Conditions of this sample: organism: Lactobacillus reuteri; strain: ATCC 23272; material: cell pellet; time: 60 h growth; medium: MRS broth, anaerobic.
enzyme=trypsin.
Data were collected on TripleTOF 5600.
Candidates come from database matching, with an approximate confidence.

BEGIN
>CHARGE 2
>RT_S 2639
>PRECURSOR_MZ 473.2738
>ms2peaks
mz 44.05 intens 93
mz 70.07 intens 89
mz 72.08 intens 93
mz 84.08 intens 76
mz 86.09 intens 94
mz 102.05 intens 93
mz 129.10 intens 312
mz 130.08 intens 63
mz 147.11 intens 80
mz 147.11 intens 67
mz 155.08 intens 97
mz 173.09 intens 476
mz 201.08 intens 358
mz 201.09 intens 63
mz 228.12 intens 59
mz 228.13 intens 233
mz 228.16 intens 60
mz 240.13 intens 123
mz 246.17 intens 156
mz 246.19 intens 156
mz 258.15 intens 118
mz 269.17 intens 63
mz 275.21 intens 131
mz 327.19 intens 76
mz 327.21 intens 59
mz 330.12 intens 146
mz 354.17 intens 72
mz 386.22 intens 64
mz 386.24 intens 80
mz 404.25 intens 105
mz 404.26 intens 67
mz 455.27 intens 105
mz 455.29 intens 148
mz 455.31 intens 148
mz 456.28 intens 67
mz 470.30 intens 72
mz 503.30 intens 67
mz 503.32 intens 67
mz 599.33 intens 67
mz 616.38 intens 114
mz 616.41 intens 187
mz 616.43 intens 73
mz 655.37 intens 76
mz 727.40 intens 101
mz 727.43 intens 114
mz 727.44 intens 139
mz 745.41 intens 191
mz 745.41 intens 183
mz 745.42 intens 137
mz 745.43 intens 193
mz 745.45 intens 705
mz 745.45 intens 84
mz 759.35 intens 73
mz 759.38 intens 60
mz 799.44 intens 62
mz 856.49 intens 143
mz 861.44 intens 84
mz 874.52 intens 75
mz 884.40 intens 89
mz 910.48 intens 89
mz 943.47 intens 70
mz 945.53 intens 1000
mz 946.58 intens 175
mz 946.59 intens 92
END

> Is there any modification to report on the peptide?
Modifications to report: none.

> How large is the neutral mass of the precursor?
944.533 Da, from (m/z − 1.00728) × 2.

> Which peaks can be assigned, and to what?
72.08 (imm. V); 84.08 (imm. K-17); 86.09 (imm. L/I); 102.05 (imm. E); 129.10 (y1-18); 130.08 (y1-17); 147.11 (y1); 173.09 (a2); 201.09 (b2); 258.15 (y2-18); 327.19 (b6-17^2); 330.12 (b3); 386.24 (y3-18); 404.25 (y3); 470.30 (int. ELVK); 503.32 (y4); 616.41 (y5); 727.43 (y6-18); 745.45 (y6); 799.44 (b7); 856.49 (y7-18); 874.52 (y7); 945.53 (precursor)

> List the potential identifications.
1. AEELVKEK: confident, 99%

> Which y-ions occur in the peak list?
y1, y3, y4, y5, y6 and y7.